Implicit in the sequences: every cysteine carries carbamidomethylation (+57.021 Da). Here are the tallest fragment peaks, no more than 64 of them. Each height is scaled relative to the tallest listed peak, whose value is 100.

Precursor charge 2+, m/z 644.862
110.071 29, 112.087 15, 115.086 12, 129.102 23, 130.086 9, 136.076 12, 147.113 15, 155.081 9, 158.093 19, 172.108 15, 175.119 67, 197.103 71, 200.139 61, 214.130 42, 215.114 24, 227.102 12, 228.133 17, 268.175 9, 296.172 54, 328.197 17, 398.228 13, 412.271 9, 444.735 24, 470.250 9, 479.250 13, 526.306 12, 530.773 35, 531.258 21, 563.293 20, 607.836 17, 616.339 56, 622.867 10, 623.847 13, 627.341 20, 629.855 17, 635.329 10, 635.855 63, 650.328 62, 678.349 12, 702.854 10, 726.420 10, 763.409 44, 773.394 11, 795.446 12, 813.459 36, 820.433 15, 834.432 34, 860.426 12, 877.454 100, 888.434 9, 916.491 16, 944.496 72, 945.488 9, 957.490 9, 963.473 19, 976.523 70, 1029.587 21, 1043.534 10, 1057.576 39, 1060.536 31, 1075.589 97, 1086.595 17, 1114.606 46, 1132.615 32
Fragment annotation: y1+ (175.119), y5+ (563.293), y6+ (650.328), y7+ (763.409), y8+ (877.454), y9+ (976.523), y10+ (1075.589), y11++ (616.339), b2+ (214.130), b4+ (412.271), b5+ (526.306), b7+ (726.420), b8+ (813.459), b9+ (944.496), b10+ (1057.576), b11+ (1114.606), y1-NH3+ (158.093), y2-NH3+ (215.114), y3-NH3+ (328.197), y8-NH3+ (860.426), y11-NH3++ (607.836), b2-NH3+ (197.103), b3-NH3+ (296.172), b8-H2O+ (795.446), b8-H2O++ (398.228), a10+ (1029.587), p-H2O++ (635.855), int. NI-CO (200.139), int. NI (228.133), imm(R-NH3) (112.087)
Rank 1: GRVVNISSMLGR
Posterior probability: 99%
Bonds covered: 11 of 11
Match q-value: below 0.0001
Order not fixed by the main ion series: none

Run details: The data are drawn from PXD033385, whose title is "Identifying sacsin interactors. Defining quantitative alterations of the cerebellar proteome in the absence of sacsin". Species in the dataset: Homo sapiens and Mus musculus. The sample: strain: C57BL/6; material: cerebellum; genotype: wild type; extract: whole tissue lysate (8 M urea); method: Orbitrap Exploris 480. The digesting enzyme was trypsin. How were the ions fragmented? By HCD.